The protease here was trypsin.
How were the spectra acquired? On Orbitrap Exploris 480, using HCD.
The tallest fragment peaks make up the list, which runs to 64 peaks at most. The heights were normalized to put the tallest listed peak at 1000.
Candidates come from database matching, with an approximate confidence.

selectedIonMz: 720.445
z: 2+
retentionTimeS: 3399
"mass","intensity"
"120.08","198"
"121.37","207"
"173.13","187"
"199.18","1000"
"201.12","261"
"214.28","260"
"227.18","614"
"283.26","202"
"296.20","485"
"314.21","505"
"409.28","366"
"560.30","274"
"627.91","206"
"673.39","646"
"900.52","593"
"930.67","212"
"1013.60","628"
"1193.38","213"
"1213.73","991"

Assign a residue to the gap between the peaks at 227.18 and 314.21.
The peaks are 87.03 apart, matching serine (S) with residue mass 87.03.

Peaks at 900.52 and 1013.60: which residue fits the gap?
The spacing comes out at 113.08. That corresponds to leucine or isoleucine (L/I), residue mass 113.08.

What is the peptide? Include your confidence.
LISILNILNELGK
Confidence in the match: very high, 99%

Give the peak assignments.
173.13 -> internal IS-CO; 199.18 -> a2; 201.12 -> internal IS; 227.18 -> b2; 296.20 -> b3-H2O; 314.21 -> b3; 409.28 -> b4-H2O; 560.30 -> y5; 673.39 -> y6; 900.52 -> y8; 1013.60 -> y9

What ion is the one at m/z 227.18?
That peak, m/z 227.18, is b2: the first 2 residues (LI), charge 1+.